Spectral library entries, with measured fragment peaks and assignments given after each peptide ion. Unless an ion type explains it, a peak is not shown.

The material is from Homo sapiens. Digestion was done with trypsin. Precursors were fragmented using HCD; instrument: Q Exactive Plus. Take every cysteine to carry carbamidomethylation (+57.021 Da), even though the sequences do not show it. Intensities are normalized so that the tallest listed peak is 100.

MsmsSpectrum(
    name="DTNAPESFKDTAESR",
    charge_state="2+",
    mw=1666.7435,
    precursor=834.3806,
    peakList={102.055: (4, "Imm-E"), 141.102: (9, "int(AP-CO)"), 158.092: (12, "y1-NH3"), 169.097: (13, "int(AP)"), 175.119: (24, "y1"), 186.088: (6, "int(NA)"), 189.087: (7, "a2"), 199.071: (17, "b2-H2O"), 199.108: (6, "int(PE-CO)"), 216.098: (6, "int(TN)"), 217.082: (12, "b2"), 227.103: (12, "int(PE)"), 262.151: (37, "y2"), 287.136: (4, "int(TNA)"), 298.141: (5, "int(APE)"), 303.129: (7, "a3"), 313.114: (29, "b3-H2O"), 314.137: (7, "int(PES)"), 331.125: (49, "b3"), 374.168: (5, "y3-NH3"), 384.151: (5, "b4-H2O"), 391.193: (4, "y3"), 402.161: (28, "b4"), 462.231: (7, "y4"), 520.752: (7, "y9++"), 563.279: (36, "y5"), 633.801: (68, "y11++"), 660.308: (4, "y12-H2O++"), 669.318: (18, "y12++"), 678.305: (26, "y6"), 726.344: (6, "y13++"), 776.867: (5, "y14++"), 777.370: (6, "y14++ M+1"), 806.402: (20, "y7"), 825.375: (5, "precursor-H2O++"), 953.468: (13, "y8"), 1040.500: (24, "y9"), 1169.542: (12, "y10"), 1248.574: (5, "y11-H2O"), 1249.582: (7, "y11-H2O M+1"), 1266.596: (100, "y11"), 1337.632: (8, "y12")}
)
Assignment confidence: 99%

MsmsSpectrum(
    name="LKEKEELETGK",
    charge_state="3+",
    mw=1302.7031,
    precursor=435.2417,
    peakList={102.055: (15, "Imm-E"), 129.102: (100, "y1-H2O"), 130.086: (11, "y1-NH3"), 147.113: (13, "y1"), 186.123: (4, "y2-H2O"), 187.108: (7, "y2-NH3"), 204.134: (10, "y2"), 305.182: (17, "y3"), 416.215: (7, "y4-H2O"), 467.249: (4, "y8++"), 522.765: (7, "y9-H2O++"), 547.308: (7, "y5"), 587.301: (4, "y10-NH3++"), 595.815: (13, "y10++"), 676.349: (7, "y6"), 757.408: (3, "b6"), 805.392: (10, "y7"), 933.491: (4, "y8"), 1062.531: (4, "y9")}
)
Assignment confidence: 99%